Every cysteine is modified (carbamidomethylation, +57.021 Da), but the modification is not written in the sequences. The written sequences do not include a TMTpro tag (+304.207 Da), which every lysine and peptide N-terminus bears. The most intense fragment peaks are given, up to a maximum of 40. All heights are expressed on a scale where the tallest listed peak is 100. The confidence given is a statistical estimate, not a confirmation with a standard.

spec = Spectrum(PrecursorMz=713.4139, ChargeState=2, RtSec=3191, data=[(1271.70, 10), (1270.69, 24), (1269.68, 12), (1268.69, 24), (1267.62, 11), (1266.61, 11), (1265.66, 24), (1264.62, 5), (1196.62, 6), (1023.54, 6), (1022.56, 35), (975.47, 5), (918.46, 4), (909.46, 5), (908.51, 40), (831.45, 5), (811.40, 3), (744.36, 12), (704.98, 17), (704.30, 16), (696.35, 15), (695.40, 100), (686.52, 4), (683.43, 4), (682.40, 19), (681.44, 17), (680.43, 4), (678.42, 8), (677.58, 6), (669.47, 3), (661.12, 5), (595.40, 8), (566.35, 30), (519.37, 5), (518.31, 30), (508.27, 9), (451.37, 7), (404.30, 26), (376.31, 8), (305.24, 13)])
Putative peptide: VNPESSGK
Chance of being right: 99%
Modified residues: only the fixed ones | Monoisotopic mass: 1424.8120 Da | Mass error: +0.8 ppm | Intensity explained: 41% | Cleavages seen: 7 of 7 | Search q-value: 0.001 | Species: Homo sapiens | Precursor neutral mass: 1424.813 Da | Residues whose order the peaks leave open: none
Fragment annotation: 451.37 y1; 508.27 y2; 595.40 y3; 682.40 y4; 811.40 y5; 908.51 y6; 1022.56 y7; 404.30 b1; 518.31 b2; 744.36 b4; 831.45 b5; 918.46 b6; 975.47 b7; 376.31 a1; 704.30 p-H2O^2; 519.37 b2 M+1; 683.43 y4 M+1; 909.46 y6 M+1; 1023.54 y7 M+1

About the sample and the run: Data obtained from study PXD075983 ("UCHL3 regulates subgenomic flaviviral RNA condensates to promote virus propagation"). The specimen is from Homo sapiens. Sample details: strain: HEK293; material: streptavidin pulldown of cell lysate; extract: biotinylated proteins (BASU proximity labelling, streptavidin enrichment); mixed conditions: ZIKV sfRNA-BoxB or control RNA motif, Zika virus or mock infection. The proteins underwent trypsin digestion. The measurements used Q Exactive HF as the mass spectrometer and CID for fragmentation. Fragment masses are of low resolution, good to about 0.5 m/z.